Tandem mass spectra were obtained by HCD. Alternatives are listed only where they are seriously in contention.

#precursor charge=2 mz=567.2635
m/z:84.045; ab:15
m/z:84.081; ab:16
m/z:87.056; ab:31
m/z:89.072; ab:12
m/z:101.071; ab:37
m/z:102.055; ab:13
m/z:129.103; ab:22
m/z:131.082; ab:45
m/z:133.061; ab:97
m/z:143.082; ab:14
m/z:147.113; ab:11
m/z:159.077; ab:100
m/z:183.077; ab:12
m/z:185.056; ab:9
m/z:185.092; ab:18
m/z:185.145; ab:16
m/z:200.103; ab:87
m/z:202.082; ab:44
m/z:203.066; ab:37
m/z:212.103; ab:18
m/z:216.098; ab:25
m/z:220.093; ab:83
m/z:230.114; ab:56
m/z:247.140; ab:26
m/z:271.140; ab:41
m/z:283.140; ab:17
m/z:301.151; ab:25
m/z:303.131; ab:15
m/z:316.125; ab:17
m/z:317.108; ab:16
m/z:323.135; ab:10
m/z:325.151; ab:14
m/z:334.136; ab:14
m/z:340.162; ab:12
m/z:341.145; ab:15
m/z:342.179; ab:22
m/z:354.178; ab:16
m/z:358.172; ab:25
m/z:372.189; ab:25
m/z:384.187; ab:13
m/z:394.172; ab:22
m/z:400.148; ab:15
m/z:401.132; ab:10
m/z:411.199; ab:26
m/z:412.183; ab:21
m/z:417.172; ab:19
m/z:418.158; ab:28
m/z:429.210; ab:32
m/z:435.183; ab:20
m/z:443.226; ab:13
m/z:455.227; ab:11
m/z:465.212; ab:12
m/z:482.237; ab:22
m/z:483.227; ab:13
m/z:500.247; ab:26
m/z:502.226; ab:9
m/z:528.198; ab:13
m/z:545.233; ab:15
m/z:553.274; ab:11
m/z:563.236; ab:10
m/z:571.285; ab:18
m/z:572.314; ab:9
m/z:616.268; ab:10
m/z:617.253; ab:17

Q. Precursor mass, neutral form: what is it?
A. 1132.512 Da [(m/z − 1.00728) × 2].

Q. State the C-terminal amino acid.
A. N, asparagine.

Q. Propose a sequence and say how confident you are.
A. SAAQAAAQTNSN
Match confidence: confident

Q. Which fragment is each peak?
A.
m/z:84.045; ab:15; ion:immonium Q-NH3
m/z:84.081; ab:16; ion:?
m/z:87.056; ab:31; ion:immonium N
m/z:89.072; ab:12; ion:?
m/z:101.071; ab:37; ion:immonium Q
m/z:102.055; ab:13; ion:?
m/z:129.103; ab:22; ion:?
m/z:131.082; ab:45; ion:a_2
m/z:133.061; ab:97; ion:y_1
m/z:143.082; ab:14; ion:int AA
m/z:147.113; ab:11; ion:?
m/z:159.077; ab:100; ion:b_2
m/z:183.077; ab:12; ion:?
m/z:185.056; ab:9; ion:?
m/z:185.092; ab:18; ion:?
m/z:185.145; ab:16; ion:?
m/z:200.103; ab:87; ion:int AQ
m/z:202.082; ab:44; ion:y_2-H2O
m/z:203.066; ab:37; ion:y_2-NH3
m/z:212.103; ab:18; ion:b_3-H2O
m/z:216.098; ab:25; ion:int TN
m/z:220.093; ab:83; ion:y_2
m/z:230.114; ab:56; ion:b_3
m/z:247.140; ab:26; ion:?
m/z:271.140; ab:41; ion:int AAQ
m/z:283.140; ab:17; ion:int AQT-H2O
m/z:301.151; ab:25; ion:int AQT
m/z:303.131; ab:15; ion:int TNS
m/z:316.125; ab:17; ion:y_3-H2O
m/z:317.108; ab:16; ion:y_3-NH3
m/z:323.135; ab:10; ion:?
m/z:325.151; ab:14; ion:?
m/z:334.136; ab:14; ion:y_3
m/z:340.162; ab:12; ion:b_4-H2O
m/z:341.145; ab:15; ion:b_4-NH3
m/z:342.179; ab:22; ion:int AAQA
m/z:354.178; ab:16; ion:?
m/z:358.172; ab:25; ion:b_4
m/z:372.189; ab:25; ion:int AAQT
m/z:384.187; ab:13; ion:?
m/z:394.172; ab:22; ion:?
m/z:400.148; ab:15; ion:?
m/z:401.132; ab:10; ion:?
m/z:411.199; ab:26; ion:b_5-H2O
m/z:412.183; ab:21; ion:b_5-NH3
m/z:417.172; ab:19; ion:y_4-H2O
m/z:418.158; ab:28; ion:y_4-NH3
m/z:429.210; ab:32; ion:b_5
m/z:435.183; ab:20; ion:y_4
m/z:443.226; ab:13; ion:?
m/z:455.227; ab:11; ion:?
m/z:465.212; ab:12; ion:?
m/z:482.237; ab:22; ion:b_6-H2O
m/z:483.227; ab:13; ion:?
m/z:500.247; ab:26; ion:b_6
m/z:502.226; ab:9; ion:?
m/z:528.198; ab:13; ion:?
m/z:545.233; ab:15; ion:y_5-H2O
m/z:553.274; ab:11; ion:b_7-H2O
m/z:563.236; ab:10; ion:?
m/z:571.285; ab:18; ion:b_7
m/z:572.314; ab:9; ion:?
m/z:616.268; ab:10; ion:y_6-H2O
m/z:617.253; ab:17; ion:y_6-NH3